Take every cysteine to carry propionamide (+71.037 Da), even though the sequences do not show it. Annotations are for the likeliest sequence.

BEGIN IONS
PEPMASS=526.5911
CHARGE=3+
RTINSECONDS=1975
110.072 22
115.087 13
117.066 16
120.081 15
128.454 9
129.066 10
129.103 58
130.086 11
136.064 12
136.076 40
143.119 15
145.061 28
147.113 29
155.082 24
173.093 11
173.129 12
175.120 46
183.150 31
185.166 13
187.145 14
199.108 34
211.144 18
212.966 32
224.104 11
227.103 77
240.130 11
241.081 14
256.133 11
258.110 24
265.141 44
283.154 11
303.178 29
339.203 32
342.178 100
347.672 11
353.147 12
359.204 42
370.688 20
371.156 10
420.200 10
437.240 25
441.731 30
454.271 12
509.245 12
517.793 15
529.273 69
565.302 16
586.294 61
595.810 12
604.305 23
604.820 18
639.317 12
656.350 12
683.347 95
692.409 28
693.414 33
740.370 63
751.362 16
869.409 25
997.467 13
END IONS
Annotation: 175.120 = y(1) +R | 303.178 = y(3) +GA | 529.273 = y(5) +PE | 265.141 = y(5)++ | 586.294 = y(6) +G | 683.347 = y(7) +P | 342.178 = y(7)++ | 740.370 = y(8) +G | 370.688 = y(8)++ | 869.409 = y(9) +E | 997.467 = y(10) +Q | 604.305 = y(12)++ +PL | 145.061 = b(2) +GS | 371.156 = b(4) +PE | 256.133 = y(5)-H2O++ | 224.104 = b(3)-H2O | 353.147 = b(4)-H2O | 117.066 = a(2) | 129.066 = internal-GA | 155.082 = internal-GP | 183.150 = internal-PL-CO | 199.108 = internal-PE-CO | 211.144 = internal-PL | 227.103 = internal-PE | 258.110 = internal-QE | 339.203 = internal-PLQ | 437.240 = internal-PEPL | 565.302 = internal-PEPLQ
Call: GSPEPLQEGPGPEGAR (confidence 99%)
Calculated mass: 1576.7481 Da
Mass error: +2.1 ppm
Intensity explained: 62%
Protein: Coronin-7 (CORO7, Q0V8F1)
Taxon: Bos taurus
Observed mass: 1576.751 Da

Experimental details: Sample organism: Bos taurus. Conditions of this sample: strain: German Holstein; material: kidney cortex and medulla; medium: total mixed ration, 15% crude protein. The protein sample was treated with trypsin for digestion. Tandem mass spectra were obtained on Q Exactive HF.